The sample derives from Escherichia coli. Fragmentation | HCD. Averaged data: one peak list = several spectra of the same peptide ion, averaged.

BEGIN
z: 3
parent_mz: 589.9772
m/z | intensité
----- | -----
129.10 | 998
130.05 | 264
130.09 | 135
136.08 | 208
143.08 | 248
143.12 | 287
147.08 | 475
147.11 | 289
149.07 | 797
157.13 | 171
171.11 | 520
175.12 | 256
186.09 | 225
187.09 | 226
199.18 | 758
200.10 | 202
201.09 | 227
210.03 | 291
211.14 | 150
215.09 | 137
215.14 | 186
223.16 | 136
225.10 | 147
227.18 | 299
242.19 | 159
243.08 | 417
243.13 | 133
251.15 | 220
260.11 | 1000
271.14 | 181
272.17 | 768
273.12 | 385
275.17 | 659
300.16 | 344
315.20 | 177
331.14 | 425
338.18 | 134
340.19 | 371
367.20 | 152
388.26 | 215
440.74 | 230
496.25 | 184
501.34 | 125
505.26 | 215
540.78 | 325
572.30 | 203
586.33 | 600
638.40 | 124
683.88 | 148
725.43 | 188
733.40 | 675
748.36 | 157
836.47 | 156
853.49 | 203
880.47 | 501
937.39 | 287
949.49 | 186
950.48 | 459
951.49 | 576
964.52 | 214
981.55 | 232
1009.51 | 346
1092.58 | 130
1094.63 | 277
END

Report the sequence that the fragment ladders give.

Since the precursor at m/z 589.9772 has charge 3+, its neutral mass is 1766.910 Da.

y ladder as read from the C-terminus, with water plus a proton (19.018) as the base:
y1 147.08: +128.06 = Q
y2 275.17: +128.09 = K
y3 388.26: +113.09 = L/I
y4 501.34: +113.08 = L/I
y5 638.40: +137.06 = H
y6 725.43: +87.03 = S
y7 853.49: +128.06 = Q
y8 981.55: +128.06 = Q
y9 1094.63: +113.08 = L/I
MH+ minus the last y ion: 673.29 = a stretch that the mass alone does not identify

The b series goes from the N-terminus, and its starting value is a proton (1.007):
b2 260.11: +259.10 = a mass that would fit C + R, or M + Q
b3 331.14: +71.03 = A

The complement of y 1094.63 lies 343.15 from b 331.14: a stretch that the mass alone does not identify

What the steps support is [259.10]A[343.15]LQQSHLLKQ; they leave the rest open. Read L as L or I.

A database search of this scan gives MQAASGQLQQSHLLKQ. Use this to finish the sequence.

- MQ: calculated 259.099, observed 259.10
- ASGQ: calculated 343.149, observed 343.15
Whole peptide: calculated 1766.910 Da, measured 1766.910.

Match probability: 99%
Annotated peaks: 147.08 = y1+, 275.17 = y2+, 388.26 = y3+, 501.34 = y4+, 638.40 = y5+, 725.43 = y6+, 853.49 = y7+, 981.55 = y8+, 1094.63 = y9+, 683.88 = y12++, 260.11 = b2+, 331.14 = b3+, 130.05 = y1-NH3+, 836.47 = y7-NH3+, 964.52 = y8-NH3+, 243.08 = b2-NH3+, 271.14 = int. QAA, 273.12 = int. SGQ, 338.18 = int. SHL